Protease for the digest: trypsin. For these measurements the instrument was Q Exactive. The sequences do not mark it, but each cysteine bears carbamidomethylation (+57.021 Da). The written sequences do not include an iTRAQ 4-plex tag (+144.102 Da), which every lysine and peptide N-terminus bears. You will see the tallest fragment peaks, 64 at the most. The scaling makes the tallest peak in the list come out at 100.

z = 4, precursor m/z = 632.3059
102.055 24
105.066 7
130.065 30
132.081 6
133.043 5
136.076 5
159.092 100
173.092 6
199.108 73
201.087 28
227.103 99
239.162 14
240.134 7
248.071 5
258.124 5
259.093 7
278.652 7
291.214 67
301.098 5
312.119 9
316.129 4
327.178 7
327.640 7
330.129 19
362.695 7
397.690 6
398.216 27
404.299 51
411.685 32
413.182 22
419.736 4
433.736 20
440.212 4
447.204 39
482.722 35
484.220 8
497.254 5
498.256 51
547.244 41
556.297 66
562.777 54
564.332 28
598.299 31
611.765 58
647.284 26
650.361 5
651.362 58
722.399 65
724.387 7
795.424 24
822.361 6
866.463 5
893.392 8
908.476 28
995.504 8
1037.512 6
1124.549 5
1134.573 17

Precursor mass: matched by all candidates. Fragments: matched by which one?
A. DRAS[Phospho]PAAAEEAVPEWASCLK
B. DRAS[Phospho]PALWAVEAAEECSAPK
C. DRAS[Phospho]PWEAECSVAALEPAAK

A

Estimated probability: 99%
Fragment assignments:
imm E	102.055
imm C(cam)	133.043
imm W	159.092
internal AE-CO	173.092
internal PE-CO	199.108
internal AE	201.087
internal PE	227.103
internal PAA	240.134
internal SC	248.071
internal WA	258.124
internal EE	259.093
b4-H3PO4++	278.652
y1	291.214
internal AEE-H2O	312.119
internal EW	316.129
b5-H3PO4++	327.178
b4++	327.640
internal AEE	330.129
b6-H3PO4++	362.695
b7-H3PO4++	398.216
y2	404.299
b6++	411.685
internal PEW	413.182
b8-H3PO4++	433.736
internal PAAAE	440.212
b7++	447.204
b8++	482.722
internal PEWA	484.220
b9-H3PO4++	498.256
b9++	547.244
b4-H3PO4	556.297
b10-H3PO4++	562.777
y3	564.332
b11-H3PO4++	598.299
b10++	611.765
b11++	647.284
y4	651.362
y5	722.399
b6-H3PO4	724.387
b7-H3PO4	795.424
b6	822.361
b8-H3PO4	866.463
b7	893.392
y6	908.476
b9-H3PO4	995.504
y7	1037.512
b10-H3PO4	1124.549
y8	1134.573